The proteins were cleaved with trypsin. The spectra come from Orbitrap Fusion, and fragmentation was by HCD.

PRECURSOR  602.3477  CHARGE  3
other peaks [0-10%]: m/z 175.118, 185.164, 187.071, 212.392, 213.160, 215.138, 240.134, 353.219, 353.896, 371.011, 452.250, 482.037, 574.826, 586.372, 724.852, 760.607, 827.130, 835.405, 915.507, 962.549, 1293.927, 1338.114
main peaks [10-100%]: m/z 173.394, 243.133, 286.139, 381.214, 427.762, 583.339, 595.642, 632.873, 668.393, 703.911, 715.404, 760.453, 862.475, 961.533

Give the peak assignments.
175.118 = y1+ +R, 427.762 = y7++, 583.339 = y10++ +PVD, 632.873 = y11++ +V, 668.393 = y12++ +A, 703.911 = y13++ +A, 760.453 = y14++ +L, 187.071 = b2+ +EG, 286.139 = b3+ +V, 574.826 = y10-NH3++, 381.214 = b4-H2O+, 452.250 = b5-H2O+, 185.164 = VL-CO internal, 213.160 = VL internal

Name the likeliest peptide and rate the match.
EGVLAAVPVDAREPIIR
Probability: 99%
Other contenders: none

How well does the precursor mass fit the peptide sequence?
The calculated m/z equals 602.3475; accordingly, the error equals +0.3 ppm.

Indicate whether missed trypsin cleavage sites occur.
missed=1; after R12.